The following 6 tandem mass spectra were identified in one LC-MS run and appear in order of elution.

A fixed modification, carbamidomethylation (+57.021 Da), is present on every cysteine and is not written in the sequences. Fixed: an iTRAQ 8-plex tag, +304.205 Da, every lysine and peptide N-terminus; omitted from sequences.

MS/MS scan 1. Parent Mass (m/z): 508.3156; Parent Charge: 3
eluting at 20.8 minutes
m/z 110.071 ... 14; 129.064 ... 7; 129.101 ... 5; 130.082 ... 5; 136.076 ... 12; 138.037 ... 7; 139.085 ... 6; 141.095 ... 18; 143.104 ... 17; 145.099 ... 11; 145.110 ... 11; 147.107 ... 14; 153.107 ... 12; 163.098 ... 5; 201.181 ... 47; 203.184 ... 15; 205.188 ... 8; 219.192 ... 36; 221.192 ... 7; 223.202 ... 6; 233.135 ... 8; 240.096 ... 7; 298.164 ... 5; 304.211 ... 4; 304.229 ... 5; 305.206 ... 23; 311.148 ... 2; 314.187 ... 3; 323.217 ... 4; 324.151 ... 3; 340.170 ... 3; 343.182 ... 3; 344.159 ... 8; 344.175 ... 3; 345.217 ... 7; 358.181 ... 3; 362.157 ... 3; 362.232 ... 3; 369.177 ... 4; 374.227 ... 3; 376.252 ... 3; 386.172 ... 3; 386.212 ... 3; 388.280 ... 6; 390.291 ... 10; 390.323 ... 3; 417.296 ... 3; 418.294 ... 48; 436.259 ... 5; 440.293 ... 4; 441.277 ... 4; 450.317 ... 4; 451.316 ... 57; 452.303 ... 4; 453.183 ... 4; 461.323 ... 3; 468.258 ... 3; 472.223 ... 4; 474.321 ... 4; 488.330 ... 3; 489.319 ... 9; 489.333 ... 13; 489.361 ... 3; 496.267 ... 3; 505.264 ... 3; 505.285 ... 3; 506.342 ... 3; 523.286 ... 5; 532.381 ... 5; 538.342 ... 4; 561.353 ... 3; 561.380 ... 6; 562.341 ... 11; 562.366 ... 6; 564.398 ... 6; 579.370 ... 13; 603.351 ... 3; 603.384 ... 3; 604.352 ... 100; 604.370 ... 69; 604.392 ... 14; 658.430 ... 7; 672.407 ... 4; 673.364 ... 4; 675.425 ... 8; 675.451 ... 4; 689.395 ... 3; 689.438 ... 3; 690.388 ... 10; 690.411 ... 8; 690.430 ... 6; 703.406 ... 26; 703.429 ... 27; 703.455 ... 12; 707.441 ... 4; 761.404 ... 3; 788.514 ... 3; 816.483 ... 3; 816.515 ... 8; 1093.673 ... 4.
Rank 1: IADVIQQK
Confidence in the match: 99%
Cleavages seen: 7 of 7
Assignments: 418.294 -> b(1); 451.316 -> y(1); 489.333 -> b(2); 562.341 -> y(2)-NH3; 579.370 -> y(2); 604.352 -> b(3); 690.411 -> y(3)-NH3; 703.429 -> b(4); 707.441 -> y(3); 788.514 -> a(5); 816.515 -> b(5)

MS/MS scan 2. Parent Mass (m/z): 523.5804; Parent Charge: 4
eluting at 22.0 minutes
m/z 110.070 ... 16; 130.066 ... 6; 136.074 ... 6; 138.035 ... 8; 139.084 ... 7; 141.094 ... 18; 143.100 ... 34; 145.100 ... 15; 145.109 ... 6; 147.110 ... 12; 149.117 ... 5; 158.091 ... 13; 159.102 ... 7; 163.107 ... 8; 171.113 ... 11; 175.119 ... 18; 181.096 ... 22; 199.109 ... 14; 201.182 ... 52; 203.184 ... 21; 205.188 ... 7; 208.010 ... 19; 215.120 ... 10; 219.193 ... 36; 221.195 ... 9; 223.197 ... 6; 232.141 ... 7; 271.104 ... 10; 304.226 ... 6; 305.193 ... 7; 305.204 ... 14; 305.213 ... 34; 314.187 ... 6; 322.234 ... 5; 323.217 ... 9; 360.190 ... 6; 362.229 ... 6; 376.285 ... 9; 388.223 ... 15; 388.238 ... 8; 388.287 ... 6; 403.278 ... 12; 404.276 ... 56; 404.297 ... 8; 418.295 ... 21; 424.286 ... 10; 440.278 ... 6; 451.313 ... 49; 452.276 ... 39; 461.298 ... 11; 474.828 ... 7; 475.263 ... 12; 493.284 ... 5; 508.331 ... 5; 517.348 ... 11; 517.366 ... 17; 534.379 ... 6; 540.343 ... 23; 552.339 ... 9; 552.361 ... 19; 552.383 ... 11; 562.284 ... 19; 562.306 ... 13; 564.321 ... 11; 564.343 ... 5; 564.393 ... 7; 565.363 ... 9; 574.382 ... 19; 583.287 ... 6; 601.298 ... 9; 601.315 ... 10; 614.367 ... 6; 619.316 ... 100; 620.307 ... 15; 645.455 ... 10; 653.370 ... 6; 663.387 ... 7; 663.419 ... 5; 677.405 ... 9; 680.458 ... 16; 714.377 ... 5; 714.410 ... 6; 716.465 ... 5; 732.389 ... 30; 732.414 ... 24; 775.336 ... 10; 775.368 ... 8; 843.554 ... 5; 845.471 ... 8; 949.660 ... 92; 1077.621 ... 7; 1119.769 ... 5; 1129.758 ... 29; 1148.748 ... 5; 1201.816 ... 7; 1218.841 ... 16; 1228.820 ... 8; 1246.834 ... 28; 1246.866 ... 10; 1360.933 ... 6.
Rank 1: VIKPTVLIGSSGVGR
Confidence in the match: 99%
Cleavages seen: 12 of 14
Source protein: Malic enzyme (Ahy_A03g014492, A0A445DXU4)
Taxon: Arachis hypogaea
Assignments: 158.091 -> y(1)-NH3; 175.119 -> y(1); 232.141 -> y(2); 305.213 -> intact tag; 314.187 -> y(3)-NH3; 376.285 -> a(1); 388.223 -> y(4); 404.276 -> b(1); 475.263 -> y(5); 517.366 -> b(2); 562.284 -> y(6); 574.382 -> b(5)++; 601.298 -> y(7)-H2O; 619.316 -> y(7); 680.458 -> b(7)++; 714.377 -> y(8)-H2O; 732.389 -> y(8); 843.554 -> b(11)-H2O++; 845.471 -> y(9); 949.660 -> b(3); 1129.758 -> b(5)-H2O; 1228.820 -> b(6)-H2O; 1246.834 -> b(6)

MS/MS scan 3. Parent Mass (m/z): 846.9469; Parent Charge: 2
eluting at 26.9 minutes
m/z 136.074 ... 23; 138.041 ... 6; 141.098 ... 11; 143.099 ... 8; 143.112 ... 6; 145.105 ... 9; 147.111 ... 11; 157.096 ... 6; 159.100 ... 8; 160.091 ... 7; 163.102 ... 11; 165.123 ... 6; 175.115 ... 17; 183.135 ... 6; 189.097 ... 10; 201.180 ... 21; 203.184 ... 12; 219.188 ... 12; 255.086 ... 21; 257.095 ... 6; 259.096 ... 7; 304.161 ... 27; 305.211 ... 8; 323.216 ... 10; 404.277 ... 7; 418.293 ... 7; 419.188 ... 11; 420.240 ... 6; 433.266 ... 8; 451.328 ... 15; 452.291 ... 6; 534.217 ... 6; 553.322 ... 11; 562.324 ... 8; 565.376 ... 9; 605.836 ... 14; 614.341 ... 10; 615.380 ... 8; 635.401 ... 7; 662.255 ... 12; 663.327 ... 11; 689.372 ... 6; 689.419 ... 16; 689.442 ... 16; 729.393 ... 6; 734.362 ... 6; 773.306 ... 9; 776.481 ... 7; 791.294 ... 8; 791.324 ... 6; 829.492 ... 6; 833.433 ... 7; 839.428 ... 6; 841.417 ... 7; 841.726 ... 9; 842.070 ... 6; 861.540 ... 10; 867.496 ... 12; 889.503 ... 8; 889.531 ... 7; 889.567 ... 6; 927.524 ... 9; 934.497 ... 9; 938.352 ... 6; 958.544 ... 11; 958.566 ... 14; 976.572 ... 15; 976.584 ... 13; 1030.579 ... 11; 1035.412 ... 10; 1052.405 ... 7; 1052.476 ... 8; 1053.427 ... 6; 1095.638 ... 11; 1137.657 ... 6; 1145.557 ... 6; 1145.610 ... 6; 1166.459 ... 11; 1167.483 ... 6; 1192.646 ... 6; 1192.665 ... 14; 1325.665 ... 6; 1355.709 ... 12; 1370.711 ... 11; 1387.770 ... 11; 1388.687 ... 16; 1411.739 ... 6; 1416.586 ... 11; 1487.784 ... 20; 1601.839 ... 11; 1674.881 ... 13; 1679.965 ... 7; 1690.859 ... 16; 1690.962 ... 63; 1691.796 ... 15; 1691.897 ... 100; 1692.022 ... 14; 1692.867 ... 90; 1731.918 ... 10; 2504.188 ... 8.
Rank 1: QDDALSLSTPWR
Confidence in the match: 90%
Cleavages seen: 4 of 11
Assignments: 433.266 -> b(1); 663.327 -> b(3); 734.362 -> b(4); 1030.579 -> y(9); 1145.610 -> y(10)

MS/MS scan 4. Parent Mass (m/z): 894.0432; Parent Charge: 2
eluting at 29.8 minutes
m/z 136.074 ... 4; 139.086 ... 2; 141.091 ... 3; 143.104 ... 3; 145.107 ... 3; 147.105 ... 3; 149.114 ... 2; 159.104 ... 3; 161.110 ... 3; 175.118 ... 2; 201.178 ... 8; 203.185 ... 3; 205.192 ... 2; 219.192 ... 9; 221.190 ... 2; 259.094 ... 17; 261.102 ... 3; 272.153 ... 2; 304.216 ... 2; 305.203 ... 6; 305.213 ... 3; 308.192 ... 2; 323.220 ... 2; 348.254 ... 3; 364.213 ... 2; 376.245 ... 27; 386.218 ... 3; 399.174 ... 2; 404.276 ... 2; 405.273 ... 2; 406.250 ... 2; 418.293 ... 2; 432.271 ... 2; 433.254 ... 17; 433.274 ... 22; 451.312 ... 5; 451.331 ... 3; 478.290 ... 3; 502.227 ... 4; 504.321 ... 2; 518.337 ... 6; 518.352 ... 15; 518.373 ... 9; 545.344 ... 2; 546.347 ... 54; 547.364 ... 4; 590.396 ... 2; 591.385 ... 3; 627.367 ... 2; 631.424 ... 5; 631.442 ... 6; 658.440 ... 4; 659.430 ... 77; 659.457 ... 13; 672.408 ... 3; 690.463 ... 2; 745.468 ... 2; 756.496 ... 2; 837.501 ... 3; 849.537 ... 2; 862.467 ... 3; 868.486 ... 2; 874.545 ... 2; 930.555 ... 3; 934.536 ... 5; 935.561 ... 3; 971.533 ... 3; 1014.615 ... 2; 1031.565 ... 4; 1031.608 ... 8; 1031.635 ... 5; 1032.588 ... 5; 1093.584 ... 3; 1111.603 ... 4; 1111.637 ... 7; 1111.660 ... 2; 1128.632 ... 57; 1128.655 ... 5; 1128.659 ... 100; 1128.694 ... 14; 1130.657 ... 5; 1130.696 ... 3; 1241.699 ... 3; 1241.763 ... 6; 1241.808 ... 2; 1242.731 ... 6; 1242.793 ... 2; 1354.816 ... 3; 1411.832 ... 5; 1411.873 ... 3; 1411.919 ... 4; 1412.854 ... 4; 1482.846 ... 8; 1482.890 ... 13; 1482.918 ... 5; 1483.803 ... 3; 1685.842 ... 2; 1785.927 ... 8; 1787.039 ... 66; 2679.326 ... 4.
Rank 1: AGLLPPPPIVAAGGPR
Confidence in the match: 99%
Cleavages seen: 10 of 15
Assignments: 175.118 -> y(1); 305.213 -> intact tag; 348.254 -> a(1); 376.245 -> b(1); 386.218 -> y(4); 405.273 -> a(2); 433.274 -> b(2); 504.321 -> int. PPPIV; 518.352 -> a(3); 546.347 -> b(3); 627.367 -> y(7); 631.442 -> a(4); 659.430 -> b(4); 756.496 -> b(5); 837.501 -> y(9); 934.536 -> y(10); 1031.608 -> y(11); 1111.637 -> y(12)-NH3; 1128.655 -> y(12); 1241.808 -> b(10)-H2O; 1354.816 -> y(14); 1411.832 -> y(15)

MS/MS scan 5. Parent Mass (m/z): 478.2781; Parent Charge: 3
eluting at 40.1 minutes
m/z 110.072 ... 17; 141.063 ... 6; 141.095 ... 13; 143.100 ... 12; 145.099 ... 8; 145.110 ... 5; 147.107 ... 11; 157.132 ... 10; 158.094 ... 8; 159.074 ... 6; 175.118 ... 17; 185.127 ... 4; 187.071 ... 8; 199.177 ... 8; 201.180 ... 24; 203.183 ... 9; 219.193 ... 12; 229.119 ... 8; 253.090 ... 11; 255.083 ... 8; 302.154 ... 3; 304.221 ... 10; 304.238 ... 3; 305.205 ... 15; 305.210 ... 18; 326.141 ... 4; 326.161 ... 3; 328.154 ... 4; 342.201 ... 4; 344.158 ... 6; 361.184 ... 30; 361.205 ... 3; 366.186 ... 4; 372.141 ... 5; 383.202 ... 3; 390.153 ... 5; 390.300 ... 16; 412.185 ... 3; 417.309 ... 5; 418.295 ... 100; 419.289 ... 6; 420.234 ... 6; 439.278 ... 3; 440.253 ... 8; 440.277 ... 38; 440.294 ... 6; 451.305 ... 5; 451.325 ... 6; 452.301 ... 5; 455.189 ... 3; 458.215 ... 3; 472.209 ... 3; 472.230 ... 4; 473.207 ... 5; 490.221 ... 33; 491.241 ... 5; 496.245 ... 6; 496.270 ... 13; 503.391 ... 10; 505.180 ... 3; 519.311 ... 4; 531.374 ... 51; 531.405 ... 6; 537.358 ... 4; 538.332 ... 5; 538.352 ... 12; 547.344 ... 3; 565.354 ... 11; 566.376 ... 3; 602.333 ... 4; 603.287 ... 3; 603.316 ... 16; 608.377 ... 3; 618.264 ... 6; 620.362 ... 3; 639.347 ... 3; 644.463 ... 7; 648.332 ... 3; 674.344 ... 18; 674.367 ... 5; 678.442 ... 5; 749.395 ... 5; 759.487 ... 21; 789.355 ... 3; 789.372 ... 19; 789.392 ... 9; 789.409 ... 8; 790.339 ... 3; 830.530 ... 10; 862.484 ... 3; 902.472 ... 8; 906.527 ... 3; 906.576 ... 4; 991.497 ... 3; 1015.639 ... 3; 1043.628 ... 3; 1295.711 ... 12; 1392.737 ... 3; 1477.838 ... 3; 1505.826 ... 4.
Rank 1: LLLDAIEGER
Confidence in the match: 99%
Cleavages seen: 8 of 9
Assignments: 157.132 -> int. AI-CO; 158.094 -> y(1)-NH3; 175.118 -> y(1); 185.127 -> int. AI; 187.071 -> int. DA; 229.119 -> int. LD; 302.154 -> y(5)++; 305.210 -> intact tag; 342.201 -> int. LLD; 344.158 -> y(3)-NH3; 361.184 -> y(3); 390.300 -> a(1); 418.295 -> b(1); 472.209 -> y(4)-H2O; 473.207 -> y(4)-NH3; 490.221 -> y(4); 503.391 -> a(2); 531.374 -> b(2); 603.316 -> y(5); 644.463 -> b(3); 674.344 -> y(6); 759.487 -> b(4); 789.372 -> y(7); 830.530 -> b(5); 902.472 -> y(8)

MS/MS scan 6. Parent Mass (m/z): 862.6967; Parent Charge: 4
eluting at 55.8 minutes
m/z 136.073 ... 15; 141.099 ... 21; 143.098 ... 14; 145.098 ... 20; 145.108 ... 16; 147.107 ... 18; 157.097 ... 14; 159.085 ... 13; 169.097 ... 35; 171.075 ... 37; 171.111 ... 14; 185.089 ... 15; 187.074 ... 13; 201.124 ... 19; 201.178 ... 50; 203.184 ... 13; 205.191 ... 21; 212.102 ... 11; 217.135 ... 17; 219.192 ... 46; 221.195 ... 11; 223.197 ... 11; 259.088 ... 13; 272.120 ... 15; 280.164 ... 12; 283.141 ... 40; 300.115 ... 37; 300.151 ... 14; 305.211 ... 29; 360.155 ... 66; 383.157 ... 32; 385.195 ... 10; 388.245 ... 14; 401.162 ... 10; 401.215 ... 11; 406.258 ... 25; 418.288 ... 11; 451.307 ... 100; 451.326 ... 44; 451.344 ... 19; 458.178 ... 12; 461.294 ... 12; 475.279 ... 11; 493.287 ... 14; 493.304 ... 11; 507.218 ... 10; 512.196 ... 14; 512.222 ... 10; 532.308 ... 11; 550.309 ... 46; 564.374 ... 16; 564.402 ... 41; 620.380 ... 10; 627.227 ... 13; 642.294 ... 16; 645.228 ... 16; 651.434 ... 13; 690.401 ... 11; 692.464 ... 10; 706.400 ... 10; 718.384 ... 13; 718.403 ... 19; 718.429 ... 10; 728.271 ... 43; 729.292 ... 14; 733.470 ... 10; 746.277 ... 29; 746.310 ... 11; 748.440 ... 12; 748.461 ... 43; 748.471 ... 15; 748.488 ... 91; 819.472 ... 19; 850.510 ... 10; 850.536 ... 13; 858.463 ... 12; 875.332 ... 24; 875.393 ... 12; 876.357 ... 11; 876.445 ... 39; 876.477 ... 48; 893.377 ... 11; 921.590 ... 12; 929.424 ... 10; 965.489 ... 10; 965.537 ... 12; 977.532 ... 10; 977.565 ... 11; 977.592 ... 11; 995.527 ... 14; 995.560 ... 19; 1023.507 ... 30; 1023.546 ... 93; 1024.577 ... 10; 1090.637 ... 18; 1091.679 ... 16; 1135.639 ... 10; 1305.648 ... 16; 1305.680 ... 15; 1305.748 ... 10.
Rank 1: TSGPATGFPANPFDFSAMSGLLNDPSIK
Confidence in the match: 90%
Cleavages seen: 13 of 27
Source protein: Ankyrin repeat domain-containing protein 2B (Ahy_A05g021723, A0A445CY91)
Taxon: Arachis hypogaea
Assignments: 283.141 -> int. PAN; 305.211 -> intact tag; 360.155 -> int. PFD; 406.258 -> b(1); 451.326 -> y(1); 475.279 -> b(2)-H2O; 493.287 -> b(2); 532.308 -> b(3)-H2O; 550.309 -> b(3); 564.402 -> y(2); 651.434 -> y(3); 718.403 -> b(5); 748.488 -> y(4); 858.463 -> b(7)-H2O; 876.477 -> b(7); 977.565 -> y(6); 1023.546 -> b(8); 1090.637 -> y(7); 1305.680 -> b(11)

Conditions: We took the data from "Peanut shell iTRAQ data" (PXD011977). The sample was taken from Arachis hypogaea. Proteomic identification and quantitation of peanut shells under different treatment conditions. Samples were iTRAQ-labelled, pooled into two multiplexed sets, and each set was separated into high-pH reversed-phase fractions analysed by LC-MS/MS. Experimental condition: run type: fraction series; material: shell; extract: high-pH reversed-phase peptide fraction; itraq channels: mixed treatment conditions. Cleavage enzyme: trypsin. Instrument of acquisition: TripleTOF 5600.